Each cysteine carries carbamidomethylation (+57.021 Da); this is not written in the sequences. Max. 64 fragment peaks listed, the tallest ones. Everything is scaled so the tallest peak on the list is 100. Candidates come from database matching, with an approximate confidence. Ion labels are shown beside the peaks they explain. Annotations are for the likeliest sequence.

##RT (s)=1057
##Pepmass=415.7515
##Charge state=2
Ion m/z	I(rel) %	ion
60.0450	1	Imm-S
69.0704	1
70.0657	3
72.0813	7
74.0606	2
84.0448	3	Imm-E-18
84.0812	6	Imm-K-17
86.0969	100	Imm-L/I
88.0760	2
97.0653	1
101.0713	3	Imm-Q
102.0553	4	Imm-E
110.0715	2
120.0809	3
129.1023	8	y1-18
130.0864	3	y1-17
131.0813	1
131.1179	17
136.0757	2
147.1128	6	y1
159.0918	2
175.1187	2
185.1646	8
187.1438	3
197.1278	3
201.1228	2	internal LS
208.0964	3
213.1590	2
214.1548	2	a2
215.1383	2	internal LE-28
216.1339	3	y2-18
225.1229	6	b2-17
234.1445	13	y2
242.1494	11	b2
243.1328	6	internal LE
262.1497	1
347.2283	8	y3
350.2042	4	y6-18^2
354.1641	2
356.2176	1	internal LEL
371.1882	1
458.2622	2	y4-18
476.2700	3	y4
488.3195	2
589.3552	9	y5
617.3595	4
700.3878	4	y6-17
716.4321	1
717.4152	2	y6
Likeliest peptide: LQLELSK (very high)
Mods: none
Molecular formula: C37H67N9O12
Theoretical neutral mass: 829.4909 Da
Residues whose order the peaks leave open: none

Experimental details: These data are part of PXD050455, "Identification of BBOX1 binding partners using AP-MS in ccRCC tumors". The sample analysed here came from Homo sapiens. The sample: material: cell-derived xenograft tumor; extract: HA-agarose immunoprecipitate, tryptic digest. The peptides come from proteins digested with trypsin. Fragmentation by HCD; spectra measured on Q Exactive HF.